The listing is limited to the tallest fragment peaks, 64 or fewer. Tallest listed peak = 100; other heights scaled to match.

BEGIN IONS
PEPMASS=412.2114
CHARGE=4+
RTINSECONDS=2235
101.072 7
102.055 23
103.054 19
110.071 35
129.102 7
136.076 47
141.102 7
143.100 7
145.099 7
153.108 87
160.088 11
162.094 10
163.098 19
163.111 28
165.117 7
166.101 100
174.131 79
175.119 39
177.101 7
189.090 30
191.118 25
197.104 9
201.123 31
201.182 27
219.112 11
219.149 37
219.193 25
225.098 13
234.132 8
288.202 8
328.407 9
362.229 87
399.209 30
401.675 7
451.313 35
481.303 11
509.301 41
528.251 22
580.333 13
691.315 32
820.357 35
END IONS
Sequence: (+304.21)-GFAFVEYESHR, probability 99%
PTMs: an iTRAQ 8-plex tag on the N-terminus | Formula: C69[13C]7H108N19[15N]O21 | Calculated monoisotopic mass: 1644.8203 Da | Explained intensity: 31%
Annotated peaks: imm(Y) 136.076; b2 509.301; y1 175.119; imm(H) 110.071; y6 820.357; y5 691.315; y3 399.209; imm(E) 102.055; y4 528.251; b3 580.333; a2 481.303; y6-H2O(2+) 401.675

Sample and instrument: enzyme=trypsin. The instrument used was Q Exactive.